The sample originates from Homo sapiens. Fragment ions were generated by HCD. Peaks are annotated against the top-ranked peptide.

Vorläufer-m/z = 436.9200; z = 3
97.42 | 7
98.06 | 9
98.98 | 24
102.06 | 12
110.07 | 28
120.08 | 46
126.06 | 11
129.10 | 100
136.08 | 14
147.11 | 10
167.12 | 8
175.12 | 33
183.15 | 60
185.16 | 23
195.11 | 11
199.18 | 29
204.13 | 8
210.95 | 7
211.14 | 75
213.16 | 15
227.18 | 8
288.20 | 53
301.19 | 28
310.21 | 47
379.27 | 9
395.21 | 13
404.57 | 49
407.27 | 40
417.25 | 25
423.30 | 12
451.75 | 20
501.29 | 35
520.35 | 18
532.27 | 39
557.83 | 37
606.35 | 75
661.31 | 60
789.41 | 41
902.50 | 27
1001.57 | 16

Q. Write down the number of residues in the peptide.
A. A total of 11 residues.

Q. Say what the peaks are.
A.
m/z 606.35: y10++
m/z 211.14: int PL
m/z 661.31: y5
m/z 183.15: int PL-CO
m/z 288.20: y2
m/z 404.57: y10+++
m/z 310.21: int PLV
m/z 789.41: y6
m/z 407.27: b4
m/z 532.27: y4
m/z 557.83: y9++
m/z 501.29: y8++
m/z 175.12: y1
m/z 902.50: y7
m/z 417.25: y3
m/z 185.16: int LV-CO
m/z 451.75: y7++
m/z 520.35: b5
m/z 1001.57: y8
m/z 213.16: int LV
m/z 395.21: y6++
m/z 423.30: int PLVI
m/z 102.06: imm(E)
m/z 195.11: b2
m/z 379.27: a4
m/z 167.12: a2

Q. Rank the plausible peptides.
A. PPLVIKEDELR
Confidence: probable, 90%